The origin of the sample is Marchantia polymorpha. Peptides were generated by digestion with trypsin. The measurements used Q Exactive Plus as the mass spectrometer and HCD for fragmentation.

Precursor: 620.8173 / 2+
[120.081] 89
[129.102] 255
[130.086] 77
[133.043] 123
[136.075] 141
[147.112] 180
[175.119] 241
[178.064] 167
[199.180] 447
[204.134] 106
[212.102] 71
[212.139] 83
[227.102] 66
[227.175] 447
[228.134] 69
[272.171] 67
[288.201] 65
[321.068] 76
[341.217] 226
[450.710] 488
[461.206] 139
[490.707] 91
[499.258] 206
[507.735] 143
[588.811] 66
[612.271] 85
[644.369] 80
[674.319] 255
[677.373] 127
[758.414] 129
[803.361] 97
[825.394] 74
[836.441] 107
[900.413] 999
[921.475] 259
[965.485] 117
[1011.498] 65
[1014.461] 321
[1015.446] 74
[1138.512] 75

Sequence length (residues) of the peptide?
12 amino acid residues.

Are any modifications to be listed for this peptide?
The answer is no.

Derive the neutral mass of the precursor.
First m/z − 1.00728, then × 2: 1239.620 Da.

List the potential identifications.
  ILNPEGGVGNDR, probability 99%

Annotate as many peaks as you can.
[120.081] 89 ?
[129.102] 255 ?
[130.086] 77 ?
[133.043] 123 ?
[136.075] 141 ?
[147.112] 180 ?
[175.119] 241 y(1)
[178.064] 167 ?
[199.180] 447 a(2)
[204.134] 106 ?
[212.102] 71 internal-NP
[212.139] 83 ?
[227.102] 66 internal-PE
[227.175] 447 b(2)
[228.134] 69 internal-LN
[272.171] 67 ?
[288.201] 65 ?
[321.068] 76 ?
[341.217] 226 b(3)
[450.710] 488 y(9)^2+
[461.206] 139 y(4)
[490.707] 91 ?
[499.258] 206 ?
[507.735] 143 y(10)^2+
[588.811] 66 ?
[612.271] 85 ?
[644.369] 80 ?
[674.319] 255 y(7)
[677.373] 127 ?
[758.414] 129 ?
[803.361] 97 y(8)
[825.394] 74 ?
[836.441] 107 ?
[900.413] 999 y(9)
[921.475] 259 ?
[965.485] 117 ?
[1011.498] 65 ?
[1014.461] 321 y(10)
[1015.446] 74 ?
[1138.512] 75 ?

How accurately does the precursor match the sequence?
The deviation from the calculated m/z of 620.8177 is -0.6 ppm.

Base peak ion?
The signal at m/z 900.413 is annotated y(9): the last 9 residues (PEGGVGNDR), charge 1+.

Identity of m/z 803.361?
That's y(8) at m/z 803.361, in other words the last 8 residues (EGGVGNDR), charge 1+.

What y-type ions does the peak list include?
y1, y4, y7, y8, y9 and y10.